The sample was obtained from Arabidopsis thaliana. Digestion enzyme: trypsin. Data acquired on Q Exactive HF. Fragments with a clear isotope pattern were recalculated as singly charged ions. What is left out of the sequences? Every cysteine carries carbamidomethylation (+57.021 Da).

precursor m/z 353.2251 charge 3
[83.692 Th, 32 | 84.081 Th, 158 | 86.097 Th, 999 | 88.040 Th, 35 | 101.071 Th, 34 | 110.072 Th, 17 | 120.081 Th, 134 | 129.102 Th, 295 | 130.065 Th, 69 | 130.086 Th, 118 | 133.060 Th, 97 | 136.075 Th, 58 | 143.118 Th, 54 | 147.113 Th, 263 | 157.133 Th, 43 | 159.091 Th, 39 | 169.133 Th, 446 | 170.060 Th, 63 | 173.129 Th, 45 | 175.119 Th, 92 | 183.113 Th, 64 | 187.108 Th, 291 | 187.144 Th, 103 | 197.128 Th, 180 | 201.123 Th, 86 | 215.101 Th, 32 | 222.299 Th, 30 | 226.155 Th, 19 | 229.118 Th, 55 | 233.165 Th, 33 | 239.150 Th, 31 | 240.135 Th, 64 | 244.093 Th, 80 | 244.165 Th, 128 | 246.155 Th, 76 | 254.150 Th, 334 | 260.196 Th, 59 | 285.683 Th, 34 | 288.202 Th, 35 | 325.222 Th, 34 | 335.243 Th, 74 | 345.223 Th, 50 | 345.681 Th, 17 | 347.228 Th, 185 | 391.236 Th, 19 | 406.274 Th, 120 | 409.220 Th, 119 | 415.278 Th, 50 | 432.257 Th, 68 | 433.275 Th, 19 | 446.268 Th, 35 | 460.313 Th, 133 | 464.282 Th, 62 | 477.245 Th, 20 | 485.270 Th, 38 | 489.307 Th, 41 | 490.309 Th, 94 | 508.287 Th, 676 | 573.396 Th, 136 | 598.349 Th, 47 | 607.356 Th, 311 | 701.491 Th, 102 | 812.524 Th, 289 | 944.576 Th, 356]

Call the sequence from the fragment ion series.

Precursor neutral mass is 1056.653 Da (m/z 353.2251, charge state 3+).

In the y series, reading runs from the C-terminus and begins at water plus a proton (19.018):
y1 147.113: +128.095 = K
y2 260.196: +113.083 = L/I
y3 347.228: +87.032 = S
y4 460.313: +113.085 = L/I
y5 573.396: +113.083 = L/I
y6 701.491: +128.095 = K
y8 944.576: +243.085 = a mass that would fit D + Q, or E + N, or G + W
From the last y ion to the intact peptide (MH+): 113.08 = L/I

b-ion ladder, read starting at the N-terminus, from a single proton (1.007):
b2 229.118: +228.111 = a mass that would fit D + L/I, or E + V, or M + P
b4 485.270: +256.152 = a mass that would fit K + Q
b5 598.349: +113.079 = L/I

Across the two ladders, b 229.118 to the complement of y 944.576: 115.03 = D
Across the two ladders, b 229.118 to the complement of y 701.491: 128.06 = Q

Result: LDQKLISLK, 1056.654 Da (calculated). The masses do not tell L from I, so that choice is not read from the ladders.

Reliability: near certain
Annotation: 147.113 y1, 260.196 y2, 347.228 y3, 460.313 y4, 573.396 y5, 701.491 y6, 415.278 y7²⁺, 944.576 y8, 229.118 b2, 485.270 b4, 598.349 b5, 129.102 y1-H2O, 130.086 y1-NH3, 812.524 y7-NH3, 406.274 y7-H2O²⁺, 464.282 y8-NH3²⁺, 201.123 a2, 84.081 imm(K-NH3), 86.097 imm(L/I), 88.040 imm(D), 101.071 imm(Q)